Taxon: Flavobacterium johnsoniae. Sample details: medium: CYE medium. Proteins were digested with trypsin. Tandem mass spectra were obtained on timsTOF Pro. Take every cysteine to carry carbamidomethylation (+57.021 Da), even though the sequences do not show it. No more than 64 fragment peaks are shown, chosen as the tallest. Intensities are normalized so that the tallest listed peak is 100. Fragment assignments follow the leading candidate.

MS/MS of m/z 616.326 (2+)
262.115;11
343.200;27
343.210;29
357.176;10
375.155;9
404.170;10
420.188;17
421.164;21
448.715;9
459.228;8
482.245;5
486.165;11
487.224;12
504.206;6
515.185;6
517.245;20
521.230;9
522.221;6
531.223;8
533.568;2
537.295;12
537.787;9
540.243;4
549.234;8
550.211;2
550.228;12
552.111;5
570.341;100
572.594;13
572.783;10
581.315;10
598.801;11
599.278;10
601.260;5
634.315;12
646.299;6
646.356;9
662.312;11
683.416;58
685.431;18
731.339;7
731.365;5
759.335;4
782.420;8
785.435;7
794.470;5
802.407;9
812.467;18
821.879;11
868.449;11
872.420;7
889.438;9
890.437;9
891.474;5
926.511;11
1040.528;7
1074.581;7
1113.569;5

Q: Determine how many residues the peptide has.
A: Residue count: 11.

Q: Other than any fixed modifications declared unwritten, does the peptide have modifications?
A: None.

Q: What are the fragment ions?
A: 570.341: y5+, 683.416: y6+, 343.210: y3+, 812.467: y7+, 420.188: b4+, 537.295: y9++, 662.312: b6+, 926.511: y8+, 357.176: NEI internal, 890.437: b8+ 13C, 889.438: b8+, 531.223: b5-H2O+, 549.234: b5+, 872.420: b8-NH3+, 1113.569: y10-NH3+, 759.335: b7-NH3+

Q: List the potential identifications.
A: TGFNEINLPAR
Probability: 99%

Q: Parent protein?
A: Aspartate ammonia-lyase (SAMN05444388_104181, A0A1M5MI42), residues 305 to 315.

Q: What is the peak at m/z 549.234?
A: The m/z 549.234 peak is b5+, meaning the first 5 residues (TGFNE), charge 1+.

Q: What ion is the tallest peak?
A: Peak at m/z 570.341, assigned y5+: the last 5 residues (NLPAR), charge 1+.

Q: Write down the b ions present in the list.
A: b4, b5, b6 and b8.